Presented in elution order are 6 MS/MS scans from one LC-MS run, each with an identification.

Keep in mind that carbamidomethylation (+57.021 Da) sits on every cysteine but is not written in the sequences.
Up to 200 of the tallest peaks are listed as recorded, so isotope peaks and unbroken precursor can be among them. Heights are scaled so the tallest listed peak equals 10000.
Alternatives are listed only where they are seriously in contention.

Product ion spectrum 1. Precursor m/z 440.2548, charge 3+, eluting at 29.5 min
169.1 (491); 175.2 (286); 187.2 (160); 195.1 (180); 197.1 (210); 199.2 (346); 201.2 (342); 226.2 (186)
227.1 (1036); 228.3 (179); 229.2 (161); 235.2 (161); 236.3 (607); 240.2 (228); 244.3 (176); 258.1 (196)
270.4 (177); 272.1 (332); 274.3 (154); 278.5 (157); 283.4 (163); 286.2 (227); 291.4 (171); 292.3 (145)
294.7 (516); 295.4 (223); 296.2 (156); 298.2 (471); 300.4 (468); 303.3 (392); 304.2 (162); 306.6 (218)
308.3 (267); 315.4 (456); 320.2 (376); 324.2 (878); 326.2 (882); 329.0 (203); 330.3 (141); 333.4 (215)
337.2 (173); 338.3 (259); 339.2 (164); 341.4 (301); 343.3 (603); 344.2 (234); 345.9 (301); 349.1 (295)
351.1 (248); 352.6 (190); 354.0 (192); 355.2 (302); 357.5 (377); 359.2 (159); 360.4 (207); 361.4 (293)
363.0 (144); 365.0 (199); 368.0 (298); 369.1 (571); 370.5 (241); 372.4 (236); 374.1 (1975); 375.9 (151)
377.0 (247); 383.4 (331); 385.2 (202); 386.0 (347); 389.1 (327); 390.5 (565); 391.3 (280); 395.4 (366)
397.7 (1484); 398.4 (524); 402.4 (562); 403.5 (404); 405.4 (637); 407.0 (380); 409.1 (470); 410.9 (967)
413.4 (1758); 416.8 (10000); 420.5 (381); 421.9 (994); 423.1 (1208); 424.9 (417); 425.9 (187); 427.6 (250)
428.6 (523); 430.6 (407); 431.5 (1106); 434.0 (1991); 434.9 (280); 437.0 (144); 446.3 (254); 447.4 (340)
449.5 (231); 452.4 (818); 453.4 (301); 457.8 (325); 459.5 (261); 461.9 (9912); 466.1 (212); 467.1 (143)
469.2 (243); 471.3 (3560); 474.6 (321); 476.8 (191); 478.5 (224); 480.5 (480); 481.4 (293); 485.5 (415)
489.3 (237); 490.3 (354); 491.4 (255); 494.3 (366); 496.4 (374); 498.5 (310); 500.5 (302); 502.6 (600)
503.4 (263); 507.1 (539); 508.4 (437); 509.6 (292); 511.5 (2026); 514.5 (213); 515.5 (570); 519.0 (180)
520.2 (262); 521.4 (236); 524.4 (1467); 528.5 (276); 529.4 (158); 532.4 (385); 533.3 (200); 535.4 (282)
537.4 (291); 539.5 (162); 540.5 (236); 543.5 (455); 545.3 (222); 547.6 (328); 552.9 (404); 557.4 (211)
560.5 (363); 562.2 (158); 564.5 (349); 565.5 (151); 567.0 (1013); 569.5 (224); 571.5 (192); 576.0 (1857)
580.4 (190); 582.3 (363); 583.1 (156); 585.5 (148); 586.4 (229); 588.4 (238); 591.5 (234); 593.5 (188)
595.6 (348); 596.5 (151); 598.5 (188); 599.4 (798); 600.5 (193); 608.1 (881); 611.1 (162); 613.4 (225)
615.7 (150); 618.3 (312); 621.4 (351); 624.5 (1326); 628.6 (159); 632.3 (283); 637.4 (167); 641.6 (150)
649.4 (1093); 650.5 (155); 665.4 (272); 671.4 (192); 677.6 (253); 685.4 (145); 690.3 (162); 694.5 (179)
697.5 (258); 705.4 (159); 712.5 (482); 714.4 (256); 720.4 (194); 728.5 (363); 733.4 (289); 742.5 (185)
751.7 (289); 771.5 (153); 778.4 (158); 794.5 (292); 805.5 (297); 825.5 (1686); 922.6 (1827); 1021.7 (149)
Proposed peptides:
1) APEVPPEKPARK | 99%
Bonds covered: 9 of 11
Assignments:
- 303.3: y(2) +RK
- 471.3: y(4) +PA
- 599.4: y(5) +K
- 728.5: y(6) +E
- 825.5: y(7) +P
- 413.4: y(7)²⁺
- 922.6: y(8) +P
- 461.9: y(8)²⁺
- 511.5: y(9)²⁺ +V
- 576.0: y(10)²⁺ +E
- 624.5: y(11)²⁺ +P
- 416.8: y(11)³⁺
- 169.1: b(2) +AP
- 298.2: b(3) +E
- 494.3: b(5) +VP
- 567.0: y(10)-H2O²⁺
- 600.5: y(5) iso1

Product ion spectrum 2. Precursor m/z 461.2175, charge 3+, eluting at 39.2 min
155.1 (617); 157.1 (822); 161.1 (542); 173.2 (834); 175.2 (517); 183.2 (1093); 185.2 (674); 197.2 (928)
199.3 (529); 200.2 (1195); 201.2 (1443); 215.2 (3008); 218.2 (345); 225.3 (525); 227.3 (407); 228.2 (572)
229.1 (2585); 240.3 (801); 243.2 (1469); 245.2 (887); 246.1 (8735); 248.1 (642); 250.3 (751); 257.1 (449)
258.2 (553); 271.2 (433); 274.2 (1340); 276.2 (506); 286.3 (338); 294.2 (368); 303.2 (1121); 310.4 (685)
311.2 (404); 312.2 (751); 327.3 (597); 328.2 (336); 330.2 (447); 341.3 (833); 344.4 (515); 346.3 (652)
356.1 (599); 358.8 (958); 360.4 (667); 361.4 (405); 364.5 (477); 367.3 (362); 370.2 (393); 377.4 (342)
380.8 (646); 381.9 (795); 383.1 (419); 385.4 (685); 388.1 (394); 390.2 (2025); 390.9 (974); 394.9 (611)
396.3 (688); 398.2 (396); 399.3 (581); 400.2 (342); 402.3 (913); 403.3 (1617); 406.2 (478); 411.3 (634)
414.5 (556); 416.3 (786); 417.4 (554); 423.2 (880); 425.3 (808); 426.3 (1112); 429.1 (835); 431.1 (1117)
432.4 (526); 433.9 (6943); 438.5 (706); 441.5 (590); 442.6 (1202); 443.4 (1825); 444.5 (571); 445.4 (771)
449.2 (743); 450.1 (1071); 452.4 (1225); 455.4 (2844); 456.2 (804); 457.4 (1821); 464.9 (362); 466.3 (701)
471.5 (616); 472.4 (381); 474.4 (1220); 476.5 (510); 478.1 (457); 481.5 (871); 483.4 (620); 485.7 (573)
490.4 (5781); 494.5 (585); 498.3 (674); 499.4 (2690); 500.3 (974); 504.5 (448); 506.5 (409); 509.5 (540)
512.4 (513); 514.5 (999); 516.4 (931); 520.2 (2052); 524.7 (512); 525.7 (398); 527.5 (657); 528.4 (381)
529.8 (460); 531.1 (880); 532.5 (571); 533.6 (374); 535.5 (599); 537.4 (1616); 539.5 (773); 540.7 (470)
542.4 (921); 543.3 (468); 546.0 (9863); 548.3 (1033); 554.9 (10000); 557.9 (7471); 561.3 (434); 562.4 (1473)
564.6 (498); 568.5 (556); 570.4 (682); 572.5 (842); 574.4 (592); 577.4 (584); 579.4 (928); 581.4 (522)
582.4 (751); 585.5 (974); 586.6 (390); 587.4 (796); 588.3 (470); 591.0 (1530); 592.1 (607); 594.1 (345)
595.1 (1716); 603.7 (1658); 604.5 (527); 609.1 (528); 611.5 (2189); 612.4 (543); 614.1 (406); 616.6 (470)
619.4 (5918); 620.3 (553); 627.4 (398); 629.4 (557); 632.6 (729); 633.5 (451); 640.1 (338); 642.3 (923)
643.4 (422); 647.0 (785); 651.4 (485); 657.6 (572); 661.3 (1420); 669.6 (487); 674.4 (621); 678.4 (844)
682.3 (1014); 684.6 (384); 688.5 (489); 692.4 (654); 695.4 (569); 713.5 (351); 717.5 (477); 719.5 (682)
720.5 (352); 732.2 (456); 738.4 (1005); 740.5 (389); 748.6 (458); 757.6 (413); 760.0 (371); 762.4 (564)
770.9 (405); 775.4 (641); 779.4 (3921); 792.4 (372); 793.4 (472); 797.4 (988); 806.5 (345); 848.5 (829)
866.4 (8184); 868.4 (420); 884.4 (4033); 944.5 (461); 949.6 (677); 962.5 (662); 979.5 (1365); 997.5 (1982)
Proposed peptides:
1) CIELSCGCVRK | 99%
Bonds covered: 9 of 10
Assignments:
- 303.2: y(2) +RK
- 402.3: y(3) +V
- 562.4: y(4) +C
- 619.4: y(5) +G
- 779.4: y(6) +C
- 390.2: y(6)²⁺
- 866.4: y(7) +S
- 433.9: y(7)²⁺
- 979.5: y(8) +L
- 490.4: y(8)²⁺
- 554.9: y(9)²⁺ +E
- 611.5: y(10)²⁺ +I
- 274.2: b(2) +CI
- 403.3: b(3) +E
- 516.4: b(4) +L
- 546.0: y(9)-H2O²⁺
- 246.1: a(2)
- 455.4: p-H2O³⁺
- 620.3: y(5) iso1

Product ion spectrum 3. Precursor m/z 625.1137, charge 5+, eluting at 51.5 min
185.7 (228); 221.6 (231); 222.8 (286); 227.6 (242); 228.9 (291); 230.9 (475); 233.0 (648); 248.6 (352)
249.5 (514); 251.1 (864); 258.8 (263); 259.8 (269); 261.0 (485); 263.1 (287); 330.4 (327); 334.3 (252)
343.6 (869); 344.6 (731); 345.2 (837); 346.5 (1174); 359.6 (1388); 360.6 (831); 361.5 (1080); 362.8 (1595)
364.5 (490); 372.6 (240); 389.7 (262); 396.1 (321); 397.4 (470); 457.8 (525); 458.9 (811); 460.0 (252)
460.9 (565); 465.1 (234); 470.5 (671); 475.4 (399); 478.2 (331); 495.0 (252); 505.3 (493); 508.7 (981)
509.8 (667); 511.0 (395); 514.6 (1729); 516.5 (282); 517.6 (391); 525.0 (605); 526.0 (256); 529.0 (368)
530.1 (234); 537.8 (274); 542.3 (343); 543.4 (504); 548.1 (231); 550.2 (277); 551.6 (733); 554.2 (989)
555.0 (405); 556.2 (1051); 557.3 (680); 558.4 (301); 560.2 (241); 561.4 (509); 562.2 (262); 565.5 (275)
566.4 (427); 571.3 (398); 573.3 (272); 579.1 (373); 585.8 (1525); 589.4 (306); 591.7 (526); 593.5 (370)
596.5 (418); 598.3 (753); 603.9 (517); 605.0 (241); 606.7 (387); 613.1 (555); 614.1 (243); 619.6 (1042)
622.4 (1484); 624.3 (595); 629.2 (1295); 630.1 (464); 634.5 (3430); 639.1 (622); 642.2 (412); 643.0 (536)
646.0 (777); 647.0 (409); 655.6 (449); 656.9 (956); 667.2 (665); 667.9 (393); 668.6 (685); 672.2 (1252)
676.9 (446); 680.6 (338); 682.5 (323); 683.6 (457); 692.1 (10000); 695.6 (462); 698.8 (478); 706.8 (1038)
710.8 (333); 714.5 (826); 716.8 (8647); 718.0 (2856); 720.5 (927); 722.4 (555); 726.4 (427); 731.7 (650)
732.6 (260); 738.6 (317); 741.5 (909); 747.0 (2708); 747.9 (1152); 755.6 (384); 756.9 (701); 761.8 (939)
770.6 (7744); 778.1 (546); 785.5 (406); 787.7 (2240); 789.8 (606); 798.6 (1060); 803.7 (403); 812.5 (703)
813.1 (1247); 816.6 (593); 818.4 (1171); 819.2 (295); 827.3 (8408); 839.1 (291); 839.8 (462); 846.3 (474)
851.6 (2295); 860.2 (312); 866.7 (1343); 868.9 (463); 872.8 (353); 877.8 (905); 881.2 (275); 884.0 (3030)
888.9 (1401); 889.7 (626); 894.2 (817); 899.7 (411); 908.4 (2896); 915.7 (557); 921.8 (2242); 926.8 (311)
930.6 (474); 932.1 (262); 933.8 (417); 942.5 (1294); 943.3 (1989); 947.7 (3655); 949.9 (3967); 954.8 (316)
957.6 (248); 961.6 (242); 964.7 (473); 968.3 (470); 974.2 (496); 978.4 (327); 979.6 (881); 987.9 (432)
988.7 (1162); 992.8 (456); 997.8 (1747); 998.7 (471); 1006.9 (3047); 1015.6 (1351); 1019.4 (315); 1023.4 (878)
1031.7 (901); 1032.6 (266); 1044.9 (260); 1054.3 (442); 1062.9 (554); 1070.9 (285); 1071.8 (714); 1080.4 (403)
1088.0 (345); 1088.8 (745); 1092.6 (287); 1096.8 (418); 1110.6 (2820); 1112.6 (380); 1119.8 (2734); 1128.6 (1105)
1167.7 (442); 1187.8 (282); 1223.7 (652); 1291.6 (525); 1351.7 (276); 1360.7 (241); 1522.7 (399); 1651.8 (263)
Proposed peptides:
1) CSIPLANKPFVYHNEQIYCAPCAKKL | 99%
Bonds covered: 10 of 25
Assignments:
- 619.6: y(5)
- 716.8: y(6) +P
- 787.7: y(7) +A
- 947.7: y(8) +C
- 1110.6: y(9) +Y
- 866.7: y(14)²⁺
- 1119.8: y(18)²⁺
- 747.0: y(18)³⁺
- 361.5: b(3) +CSI
- 1128.6: b(10)
- 949.9: b(16)²⁺
- 1006.9: b(17)²⁺ +I
- 770.6: y(7)-NH3
- 556.2: y(9)²⁺ or b(10)-H2O²⁺
- 888.9: b(22)³⁺ or y(22)³⁺
- 718.0: y(6) iso1

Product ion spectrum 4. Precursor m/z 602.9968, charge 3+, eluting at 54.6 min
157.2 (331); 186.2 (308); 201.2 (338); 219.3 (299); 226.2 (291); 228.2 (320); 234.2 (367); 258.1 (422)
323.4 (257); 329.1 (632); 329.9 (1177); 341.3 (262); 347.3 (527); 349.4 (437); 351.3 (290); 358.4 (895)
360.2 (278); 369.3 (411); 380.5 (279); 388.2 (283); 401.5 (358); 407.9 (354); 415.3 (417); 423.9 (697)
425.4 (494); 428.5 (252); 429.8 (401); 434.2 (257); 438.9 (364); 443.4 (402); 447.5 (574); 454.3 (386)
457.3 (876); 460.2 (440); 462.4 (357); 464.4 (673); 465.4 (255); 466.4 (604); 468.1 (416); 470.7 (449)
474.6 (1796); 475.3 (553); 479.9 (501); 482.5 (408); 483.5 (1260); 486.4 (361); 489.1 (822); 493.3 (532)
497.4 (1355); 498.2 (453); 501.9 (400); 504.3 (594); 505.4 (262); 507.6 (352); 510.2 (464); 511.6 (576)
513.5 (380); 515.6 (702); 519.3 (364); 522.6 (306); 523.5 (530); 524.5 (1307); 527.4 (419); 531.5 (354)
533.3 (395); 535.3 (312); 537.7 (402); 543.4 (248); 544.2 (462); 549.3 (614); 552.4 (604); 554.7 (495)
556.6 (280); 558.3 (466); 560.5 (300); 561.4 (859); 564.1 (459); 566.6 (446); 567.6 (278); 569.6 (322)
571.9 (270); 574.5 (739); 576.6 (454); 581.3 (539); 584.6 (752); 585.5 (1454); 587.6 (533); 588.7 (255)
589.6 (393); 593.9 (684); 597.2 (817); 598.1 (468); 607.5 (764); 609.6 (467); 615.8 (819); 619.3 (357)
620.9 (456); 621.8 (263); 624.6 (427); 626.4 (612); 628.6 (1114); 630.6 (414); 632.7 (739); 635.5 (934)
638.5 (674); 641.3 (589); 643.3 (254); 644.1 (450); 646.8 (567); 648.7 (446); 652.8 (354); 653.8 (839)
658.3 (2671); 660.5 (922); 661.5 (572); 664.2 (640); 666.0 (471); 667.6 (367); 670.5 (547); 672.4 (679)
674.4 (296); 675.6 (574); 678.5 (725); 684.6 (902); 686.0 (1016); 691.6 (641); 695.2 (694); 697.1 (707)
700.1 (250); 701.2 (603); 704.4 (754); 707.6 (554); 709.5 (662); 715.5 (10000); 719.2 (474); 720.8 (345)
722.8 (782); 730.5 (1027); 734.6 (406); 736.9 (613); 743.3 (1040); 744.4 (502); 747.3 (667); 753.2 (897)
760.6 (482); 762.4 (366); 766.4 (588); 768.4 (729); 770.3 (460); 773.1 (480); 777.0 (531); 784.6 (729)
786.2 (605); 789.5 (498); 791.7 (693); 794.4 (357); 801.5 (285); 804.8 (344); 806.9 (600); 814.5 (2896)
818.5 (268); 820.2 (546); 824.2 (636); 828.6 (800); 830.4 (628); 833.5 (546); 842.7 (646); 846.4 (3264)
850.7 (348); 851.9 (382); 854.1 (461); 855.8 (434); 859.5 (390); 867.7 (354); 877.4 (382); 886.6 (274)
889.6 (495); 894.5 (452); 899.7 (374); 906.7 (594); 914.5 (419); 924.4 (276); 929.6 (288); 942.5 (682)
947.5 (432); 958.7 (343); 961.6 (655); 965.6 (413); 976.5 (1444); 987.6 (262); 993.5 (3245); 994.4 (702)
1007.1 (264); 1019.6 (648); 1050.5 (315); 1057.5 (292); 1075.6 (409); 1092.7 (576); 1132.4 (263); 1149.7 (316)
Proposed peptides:
1) VKGFENGNFVGPTILSK | 90%
Bonds covered: 7 of 16
Assignments:
- 234.2: y(2) +SK
- 347.3: y(3) +L
- 329.9: y(6)²⁺ +PTI
- 715.5: y(7) +G
- 358.4: y(7)²⁺
- 814.5: y(8) +V
- 961.6: y(9) +F
- 228.2: b(2) +VK
- 846.4: b(8)
- 993.5: b(9) +F
- 497.4: b(9)²⁺
- 1092.7: b(10) +V
- 976.5: b(9)-NH3
- 561.4: y(5) or b(5)
- 658.3: y(6) or b(6)-NH3
- 597.2: p-H2O³⁺
- 994.4: b(9) iso1

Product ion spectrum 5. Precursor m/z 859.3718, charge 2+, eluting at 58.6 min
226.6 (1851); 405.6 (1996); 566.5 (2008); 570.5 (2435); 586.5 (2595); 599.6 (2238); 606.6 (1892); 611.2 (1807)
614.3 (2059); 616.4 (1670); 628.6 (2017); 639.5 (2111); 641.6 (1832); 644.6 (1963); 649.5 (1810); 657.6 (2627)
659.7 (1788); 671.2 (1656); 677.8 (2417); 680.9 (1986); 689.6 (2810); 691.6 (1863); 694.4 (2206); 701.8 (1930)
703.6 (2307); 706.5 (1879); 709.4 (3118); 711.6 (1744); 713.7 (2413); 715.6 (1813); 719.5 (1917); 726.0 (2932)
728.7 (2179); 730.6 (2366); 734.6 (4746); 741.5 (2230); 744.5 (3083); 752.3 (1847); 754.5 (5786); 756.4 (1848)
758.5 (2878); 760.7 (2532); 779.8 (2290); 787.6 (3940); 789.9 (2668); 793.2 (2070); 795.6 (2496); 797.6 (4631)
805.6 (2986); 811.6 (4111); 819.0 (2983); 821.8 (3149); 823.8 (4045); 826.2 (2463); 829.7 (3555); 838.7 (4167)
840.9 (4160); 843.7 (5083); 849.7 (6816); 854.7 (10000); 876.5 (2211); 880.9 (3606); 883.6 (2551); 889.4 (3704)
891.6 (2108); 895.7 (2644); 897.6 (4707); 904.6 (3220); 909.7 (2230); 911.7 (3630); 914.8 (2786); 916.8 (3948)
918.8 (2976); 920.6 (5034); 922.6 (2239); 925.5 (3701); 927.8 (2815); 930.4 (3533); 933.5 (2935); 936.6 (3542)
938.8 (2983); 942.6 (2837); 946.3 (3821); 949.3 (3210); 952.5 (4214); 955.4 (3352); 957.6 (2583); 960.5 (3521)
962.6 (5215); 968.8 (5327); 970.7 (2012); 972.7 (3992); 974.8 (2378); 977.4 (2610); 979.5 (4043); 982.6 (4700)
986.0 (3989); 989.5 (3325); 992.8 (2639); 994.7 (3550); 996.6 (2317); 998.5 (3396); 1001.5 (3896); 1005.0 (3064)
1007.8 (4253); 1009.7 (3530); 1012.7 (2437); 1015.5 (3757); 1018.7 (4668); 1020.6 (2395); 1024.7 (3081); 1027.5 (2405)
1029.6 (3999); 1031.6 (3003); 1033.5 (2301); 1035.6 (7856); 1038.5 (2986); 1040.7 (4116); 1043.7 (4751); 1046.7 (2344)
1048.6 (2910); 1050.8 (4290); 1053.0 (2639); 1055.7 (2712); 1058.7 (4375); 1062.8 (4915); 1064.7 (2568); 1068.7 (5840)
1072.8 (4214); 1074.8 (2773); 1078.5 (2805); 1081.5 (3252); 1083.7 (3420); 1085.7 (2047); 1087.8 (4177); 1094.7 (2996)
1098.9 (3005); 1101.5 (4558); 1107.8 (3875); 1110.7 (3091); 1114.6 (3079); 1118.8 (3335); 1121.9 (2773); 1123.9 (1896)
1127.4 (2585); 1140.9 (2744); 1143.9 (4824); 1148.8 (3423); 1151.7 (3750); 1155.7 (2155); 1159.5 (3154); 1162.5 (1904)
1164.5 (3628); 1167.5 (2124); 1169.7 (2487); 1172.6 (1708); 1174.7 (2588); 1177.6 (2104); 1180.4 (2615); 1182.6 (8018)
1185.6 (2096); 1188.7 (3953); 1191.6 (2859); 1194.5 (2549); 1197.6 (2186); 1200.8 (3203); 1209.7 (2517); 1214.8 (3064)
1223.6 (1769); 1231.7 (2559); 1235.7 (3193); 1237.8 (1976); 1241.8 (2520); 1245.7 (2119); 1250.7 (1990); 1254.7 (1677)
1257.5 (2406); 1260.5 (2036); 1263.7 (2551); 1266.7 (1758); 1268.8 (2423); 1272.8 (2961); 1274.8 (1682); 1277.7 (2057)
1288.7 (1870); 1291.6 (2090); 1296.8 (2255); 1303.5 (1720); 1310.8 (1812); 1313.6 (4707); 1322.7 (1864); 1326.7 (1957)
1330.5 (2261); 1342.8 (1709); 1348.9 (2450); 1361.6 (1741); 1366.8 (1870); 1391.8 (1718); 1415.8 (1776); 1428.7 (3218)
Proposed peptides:
1) AAFDMFDADGGGDISTK | 90%
Bonds covered: 7 of 16
Assignments:
- 734.6: y(8)
- 849.7: y(9) +D
- 920.6: y(10) +A
- 1035.6: y(11) +D
- 1182.6: y(12) +F
- 1313.6: y(13) +M
- 657.6: y(13)²⁺
- 1428.7: y(14) +D

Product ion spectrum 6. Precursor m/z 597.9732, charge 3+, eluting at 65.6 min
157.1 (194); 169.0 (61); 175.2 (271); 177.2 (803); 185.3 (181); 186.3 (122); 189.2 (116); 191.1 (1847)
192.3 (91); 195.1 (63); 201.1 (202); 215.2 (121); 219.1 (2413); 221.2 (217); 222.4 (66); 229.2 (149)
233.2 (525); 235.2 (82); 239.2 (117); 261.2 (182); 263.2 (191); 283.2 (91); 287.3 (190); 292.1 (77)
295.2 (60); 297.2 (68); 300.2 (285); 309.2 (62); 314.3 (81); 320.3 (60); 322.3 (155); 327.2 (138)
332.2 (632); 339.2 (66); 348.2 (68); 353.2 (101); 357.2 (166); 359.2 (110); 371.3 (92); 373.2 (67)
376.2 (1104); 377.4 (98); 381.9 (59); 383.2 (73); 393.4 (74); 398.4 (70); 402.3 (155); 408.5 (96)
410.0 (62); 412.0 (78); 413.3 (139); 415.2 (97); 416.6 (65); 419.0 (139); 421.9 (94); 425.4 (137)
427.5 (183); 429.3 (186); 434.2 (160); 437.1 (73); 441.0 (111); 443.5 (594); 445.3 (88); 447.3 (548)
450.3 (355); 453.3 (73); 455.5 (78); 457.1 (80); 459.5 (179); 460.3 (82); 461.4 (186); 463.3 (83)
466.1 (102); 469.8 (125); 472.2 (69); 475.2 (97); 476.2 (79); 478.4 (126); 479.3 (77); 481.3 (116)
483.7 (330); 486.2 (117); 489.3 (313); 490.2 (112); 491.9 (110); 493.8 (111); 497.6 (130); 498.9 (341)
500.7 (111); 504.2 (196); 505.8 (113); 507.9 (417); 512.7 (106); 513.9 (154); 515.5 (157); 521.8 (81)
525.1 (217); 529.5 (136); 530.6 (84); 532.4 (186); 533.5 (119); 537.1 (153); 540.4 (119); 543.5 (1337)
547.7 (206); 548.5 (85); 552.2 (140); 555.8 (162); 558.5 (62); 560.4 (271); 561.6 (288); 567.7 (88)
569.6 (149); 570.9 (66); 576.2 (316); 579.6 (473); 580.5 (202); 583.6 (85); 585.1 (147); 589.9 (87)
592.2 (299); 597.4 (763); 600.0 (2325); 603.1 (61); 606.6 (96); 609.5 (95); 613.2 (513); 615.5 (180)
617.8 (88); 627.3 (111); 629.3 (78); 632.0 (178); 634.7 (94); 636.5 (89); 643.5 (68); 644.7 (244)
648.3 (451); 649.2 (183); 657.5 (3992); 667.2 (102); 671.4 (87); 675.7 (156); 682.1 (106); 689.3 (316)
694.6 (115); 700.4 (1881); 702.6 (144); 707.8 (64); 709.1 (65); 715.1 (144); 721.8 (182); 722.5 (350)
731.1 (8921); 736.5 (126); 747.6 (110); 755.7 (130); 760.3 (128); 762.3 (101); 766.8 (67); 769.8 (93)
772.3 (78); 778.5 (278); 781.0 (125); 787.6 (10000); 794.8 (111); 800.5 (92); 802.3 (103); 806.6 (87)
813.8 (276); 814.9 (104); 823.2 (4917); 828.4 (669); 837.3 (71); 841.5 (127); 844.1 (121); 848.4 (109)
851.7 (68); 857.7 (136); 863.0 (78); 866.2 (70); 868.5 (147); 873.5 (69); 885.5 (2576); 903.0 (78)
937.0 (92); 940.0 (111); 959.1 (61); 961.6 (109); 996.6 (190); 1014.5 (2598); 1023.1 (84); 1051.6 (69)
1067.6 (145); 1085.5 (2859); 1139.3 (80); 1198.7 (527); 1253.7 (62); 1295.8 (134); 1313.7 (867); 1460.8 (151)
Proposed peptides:
1) FALFDLAEGKSYQFR | 99%
Bonds covered: 13 of 14
Assignments:
- 175.2: y(1) +R
- 450.3: y(3) +QF
- 613.2: y(4) +Y
- 700.4: y(5) +S
- 828.4: y(6) +K
- 885.5: y(7) +G
- 443.5: y(7)²⁺
- 1014.5: y(8) +E
- 507.9: y(8)²⁺
- 1085.5: y(9) +A
- 543.5: y(9)²⁺
- 1198.7: y(10) +L
- 600.0: y(10)²⁺
- 1313.7: y(11) +D
- 657.5: y(11)²⁺
- 731.1: y(12)²⁺ +F
- 787.6: y(13)²⁺ +L
- 823.2: y(14)²⁺ +A
- 219.1: b(2) +FA
- 332.2: b(3) +L
- 778.5: b(7)
- 498.9: y(8)-H2O²⁺
- 648.3: y(11)-H2O²⁺
- 201.1: b(2)-H2O
- 576.2: b(5)-H2O
- 689.3: b(6)-H2O
- 191.1: a(2)
- 592.2: p-H2O³⁺

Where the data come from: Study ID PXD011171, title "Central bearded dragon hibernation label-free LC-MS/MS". The biological material was derived from Pogona vitticeps. The protease here was trypsin. The peptides were measured on Orbitrap Fusion Lumos. Fragments were measured at unit resolution, so match them within 0.5 m/z.